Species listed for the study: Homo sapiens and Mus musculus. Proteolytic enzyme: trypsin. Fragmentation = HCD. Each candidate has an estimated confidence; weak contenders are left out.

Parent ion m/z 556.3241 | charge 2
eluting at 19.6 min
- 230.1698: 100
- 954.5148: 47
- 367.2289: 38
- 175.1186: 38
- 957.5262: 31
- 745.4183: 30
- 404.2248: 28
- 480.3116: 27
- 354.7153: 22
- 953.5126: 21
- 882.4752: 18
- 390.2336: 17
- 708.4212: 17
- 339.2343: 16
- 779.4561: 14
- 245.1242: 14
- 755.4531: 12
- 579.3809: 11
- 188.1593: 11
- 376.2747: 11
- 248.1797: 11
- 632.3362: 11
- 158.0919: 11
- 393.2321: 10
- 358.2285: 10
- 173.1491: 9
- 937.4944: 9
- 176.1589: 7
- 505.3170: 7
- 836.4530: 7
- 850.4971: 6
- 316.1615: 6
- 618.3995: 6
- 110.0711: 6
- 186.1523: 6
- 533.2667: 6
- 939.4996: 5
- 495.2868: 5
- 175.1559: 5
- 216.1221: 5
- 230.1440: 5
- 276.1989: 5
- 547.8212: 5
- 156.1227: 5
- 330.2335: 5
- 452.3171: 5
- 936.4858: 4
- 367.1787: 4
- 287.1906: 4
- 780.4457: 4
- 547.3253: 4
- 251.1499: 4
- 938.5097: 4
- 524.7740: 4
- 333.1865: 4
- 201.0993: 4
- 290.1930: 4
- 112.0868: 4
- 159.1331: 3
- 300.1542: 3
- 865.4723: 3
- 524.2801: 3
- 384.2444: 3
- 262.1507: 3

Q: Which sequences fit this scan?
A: [+229.1629]-HLVEAASR
Estimated confidence: secure, 99%

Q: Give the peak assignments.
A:
230.17	whole tag
367.23	b1
175.12	y1
745.42	y7
404.22	y4
480.31	b2
354.72	b4(2+)
390.23	b5(2+)
708.42	b4
339.23	a1
779.46	b5
245.12	y2-17
579.38	b3
632.34	y6
158.09	y1-17
850.50	b6
316.16	y3-17
110.07	imm. H
533.27	y5
452.32	a2
333.19	y3
112.09	imm. R-17
300.15	int VEA
262.15	y2

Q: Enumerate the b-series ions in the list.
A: b1, b2, b3, b4, b5 and b6.

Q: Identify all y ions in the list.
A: y1, y2, y3, y4, y5, y6 and y7.

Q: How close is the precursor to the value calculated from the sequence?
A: Theoretical m/z 556.3247; mass error -1.1 ppm.